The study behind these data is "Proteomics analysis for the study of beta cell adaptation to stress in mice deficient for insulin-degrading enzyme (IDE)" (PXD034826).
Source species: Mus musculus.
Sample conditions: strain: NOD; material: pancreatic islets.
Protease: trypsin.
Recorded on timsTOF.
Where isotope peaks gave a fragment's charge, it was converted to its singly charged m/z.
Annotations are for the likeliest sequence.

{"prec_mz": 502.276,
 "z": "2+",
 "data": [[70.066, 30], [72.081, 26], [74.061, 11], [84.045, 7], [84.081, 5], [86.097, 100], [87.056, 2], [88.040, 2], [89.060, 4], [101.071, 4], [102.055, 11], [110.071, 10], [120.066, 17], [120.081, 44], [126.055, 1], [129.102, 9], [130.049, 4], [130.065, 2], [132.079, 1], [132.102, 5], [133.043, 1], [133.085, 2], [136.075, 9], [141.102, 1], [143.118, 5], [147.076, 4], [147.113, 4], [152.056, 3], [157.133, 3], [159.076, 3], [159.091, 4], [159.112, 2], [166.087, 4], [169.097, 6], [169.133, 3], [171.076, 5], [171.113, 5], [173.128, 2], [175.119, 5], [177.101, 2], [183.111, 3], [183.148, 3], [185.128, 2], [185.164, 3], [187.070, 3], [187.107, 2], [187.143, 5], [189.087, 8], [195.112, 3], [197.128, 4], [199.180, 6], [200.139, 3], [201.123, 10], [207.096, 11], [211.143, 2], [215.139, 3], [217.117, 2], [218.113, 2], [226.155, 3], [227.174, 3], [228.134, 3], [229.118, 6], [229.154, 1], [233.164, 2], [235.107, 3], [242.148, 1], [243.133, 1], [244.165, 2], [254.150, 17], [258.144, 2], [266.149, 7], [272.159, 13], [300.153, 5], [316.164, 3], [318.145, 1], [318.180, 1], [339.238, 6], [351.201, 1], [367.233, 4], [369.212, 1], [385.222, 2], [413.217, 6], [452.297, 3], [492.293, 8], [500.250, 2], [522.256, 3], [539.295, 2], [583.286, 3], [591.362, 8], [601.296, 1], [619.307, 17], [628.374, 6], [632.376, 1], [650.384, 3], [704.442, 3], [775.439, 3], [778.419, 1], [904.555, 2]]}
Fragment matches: 86.097: imm L/I; 120.081: imm F; 70.066: imm P; 254.150: b3-H2O+; 619.307: y6+; 120.066: y1+; 272.159: b3+; 207.096: y2+; 74.061: imm T; 102.055: y1-H2O+; 189.087: y2-H2O+; 266.149: int(PPA); 413.217: int(PPAF); 169.097: int(PA); 143.118: a2+; 171.113: b2+; 187.143: int(TL-CO); 197.128: int(TL-H2O); 367.233: b4-H2O+; 183.148: int(LP-CO); 522.256: y5+; 235.107: int(FS); 650.384: b7+; 215.139: int(TL); 195.112: int(PP); 159.076: int(GT); 316.164: int(PAF); 500.250: int(PPAFS); 211.143: int(LP); 244.165: a3+; 632.376: b7-H2O+; 141.102: int(PA-CO); 601.296: y6-H2O+; 369.212: int(GTLP)
Potential peptides:
1) LGTLPPAFST (99%)
Modified residues: none | Matched intensity: 59% | Backbone bonds with an ion: 7 of 9 | Source protein: Staphylococcal nuclease domain-containing protein 1 (Snd1, Q78PY7) | Residues: 777-786 | Species: Mus musculus | Measured neutral mass: 1002.537 Da | Termini: one end was not made by the enzyme